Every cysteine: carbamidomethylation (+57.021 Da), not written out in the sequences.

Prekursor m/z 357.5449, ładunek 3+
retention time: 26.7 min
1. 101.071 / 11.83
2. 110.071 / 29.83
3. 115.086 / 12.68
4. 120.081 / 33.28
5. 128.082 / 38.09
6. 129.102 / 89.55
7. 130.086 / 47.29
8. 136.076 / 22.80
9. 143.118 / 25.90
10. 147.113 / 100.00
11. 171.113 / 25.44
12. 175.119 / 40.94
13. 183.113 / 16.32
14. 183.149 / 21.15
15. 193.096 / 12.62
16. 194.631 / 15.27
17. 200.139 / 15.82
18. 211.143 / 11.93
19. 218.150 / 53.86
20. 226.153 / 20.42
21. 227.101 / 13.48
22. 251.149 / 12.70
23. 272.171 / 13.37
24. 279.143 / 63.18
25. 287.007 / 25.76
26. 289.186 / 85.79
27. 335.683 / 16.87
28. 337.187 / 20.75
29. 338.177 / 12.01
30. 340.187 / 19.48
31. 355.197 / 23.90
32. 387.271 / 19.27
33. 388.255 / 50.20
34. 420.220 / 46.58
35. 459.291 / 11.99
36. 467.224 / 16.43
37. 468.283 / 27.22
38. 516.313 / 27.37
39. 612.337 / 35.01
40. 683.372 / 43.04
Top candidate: KPELSGAVAAK
Estimated probability: 99%
Modified residues: none
Elemental formula: C47H83N13O15
Mass error: -0.3 ppm
Share of listed intensity explained: 61%
Explained peaks:
147.113 → y1
218.150 → y2
289.186 → y3
388.255 → y4
194.631 → y4^2
459.291 → y5
516.313 → y6
226.153 → b2
355.197 → b3
468.283 → b4
612.337 → b6
683.372 → b7
129.102 → y1-H2O
130.086 → y1-NH3
200.139 → y2-H2O
337.187 → b3-H2O
143.118 → internal-AV-CO
171.113 → internal-AV
227.101 → internal-PE
340.187 → internal-PEL

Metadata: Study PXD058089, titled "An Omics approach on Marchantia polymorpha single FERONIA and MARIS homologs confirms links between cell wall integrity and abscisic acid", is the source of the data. Organism: Marchantia polymorpha. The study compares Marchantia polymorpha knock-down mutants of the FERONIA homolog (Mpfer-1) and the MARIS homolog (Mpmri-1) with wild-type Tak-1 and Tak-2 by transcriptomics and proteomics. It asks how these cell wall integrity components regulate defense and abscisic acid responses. Digestion was done with trypsin. Measured on Q Exactive Plus (HCD).